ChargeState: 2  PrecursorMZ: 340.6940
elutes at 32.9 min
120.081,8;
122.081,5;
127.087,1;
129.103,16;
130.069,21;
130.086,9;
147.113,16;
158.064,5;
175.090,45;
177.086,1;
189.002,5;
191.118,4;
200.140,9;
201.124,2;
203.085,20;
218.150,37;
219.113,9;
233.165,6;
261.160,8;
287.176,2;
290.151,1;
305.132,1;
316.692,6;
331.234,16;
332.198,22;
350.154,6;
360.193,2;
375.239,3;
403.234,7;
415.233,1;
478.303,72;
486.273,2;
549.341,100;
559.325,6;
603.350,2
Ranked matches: {"MAFLAK": 0.98}
Modified residues: none
Molecular formula: C32H53N7O7S
Theoretical neutral mass: 679.3727 Da
Precursor error: +1.1 ppm
Matched intensity: 86%
Observed mass: 679.373 Da
Stretches of unproven order: none
Peak annotations:
mz,ion
120.081,immonium F
129.103,y1-H2O
130.086,y1-NH3
147.113,y1
175.090,a2
191.118,internal AF-CO
200.140,y2-H2O
201.124,y2-NH3
203.085,b2
218.150,y2
219.113,internal AF
233.165,internal FL-CO
261.160,internal FL
331.234,y3
332.198,internal AFL
350.154,b3
403.234,internal AFLA
478.303,y4
549.341,y5

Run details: Origin (species): Homo sapiens. Digestion was done with trypsin. Ion dissociation was performed by HCD.